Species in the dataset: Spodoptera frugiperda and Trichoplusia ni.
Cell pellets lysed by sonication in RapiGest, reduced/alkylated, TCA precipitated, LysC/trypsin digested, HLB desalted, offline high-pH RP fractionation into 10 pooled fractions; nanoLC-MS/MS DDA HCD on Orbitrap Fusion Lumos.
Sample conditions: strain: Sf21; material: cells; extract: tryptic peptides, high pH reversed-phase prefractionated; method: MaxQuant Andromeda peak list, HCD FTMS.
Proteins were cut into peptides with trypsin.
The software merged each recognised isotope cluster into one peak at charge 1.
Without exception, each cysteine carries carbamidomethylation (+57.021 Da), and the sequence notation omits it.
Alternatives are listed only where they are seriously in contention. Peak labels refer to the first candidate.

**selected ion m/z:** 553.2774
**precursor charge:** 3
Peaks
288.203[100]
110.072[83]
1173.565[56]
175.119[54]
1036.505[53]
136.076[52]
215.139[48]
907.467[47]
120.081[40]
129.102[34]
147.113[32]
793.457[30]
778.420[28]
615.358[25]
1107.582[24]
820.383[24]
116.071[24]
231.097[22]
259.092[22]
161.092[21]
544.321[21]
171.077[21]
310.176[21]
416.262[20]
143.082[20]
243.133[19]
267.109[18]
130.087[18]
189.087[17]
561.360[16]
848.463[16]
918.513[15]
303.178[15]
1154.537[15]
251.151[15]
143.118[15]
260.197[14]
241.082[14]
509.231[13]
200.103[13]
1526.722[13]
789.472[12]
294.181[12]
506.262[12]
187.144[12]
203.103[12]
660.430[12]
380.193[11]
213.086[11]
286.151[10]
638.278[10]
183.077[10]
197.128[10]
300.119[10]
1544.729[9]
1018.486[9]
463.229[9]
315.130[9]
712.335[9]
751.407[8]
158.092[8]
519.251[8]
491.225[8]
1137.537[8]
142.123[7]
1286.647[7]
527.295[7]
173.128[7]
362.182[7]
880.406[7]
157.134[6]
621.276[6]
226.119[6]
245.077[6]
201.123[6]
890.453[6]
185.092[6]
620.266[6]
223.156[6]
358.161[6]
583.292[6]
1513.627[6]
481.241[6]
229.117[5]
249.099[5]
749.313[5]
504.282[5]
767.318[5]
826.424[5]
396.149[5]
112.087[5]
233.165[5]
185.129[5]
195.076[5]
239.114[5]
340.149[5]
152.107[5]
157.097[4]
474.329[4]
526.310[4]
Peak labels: H immonium = 110.072, R-NH3 immonium = 112.087, Y immonium = 136.076, y1-NH3 = 158.092, y1 = 175.119, a2 = 215.139, b2 = 243.133, y2-NH3 = 286.151, y2 = 303.178, ELH-H2O internal = 362.182, ELH internal = 380.193, HEE internal = 396.149, y3 = 416.262, y4-H2O = 526.310, y4-NH3 = 527.295, y4 = 544.321, y5 = 615.358, y6 = 778.420, b7 = 880.406, y7 = 907.467, y8 = 1036.505, y9 = 1173.565, y10 = 1286.647, y12-H2O = 1526.722, y12 = 1544.729
Peptide: IEELHEEYAQLQR [very strong, 99%]
Monoisotopic mass: 1656.8107 Da | Error: -0.2 ppm | Backbone bonds with an ion: 12 of 12 | Measured neutral mass: 1656.810 Da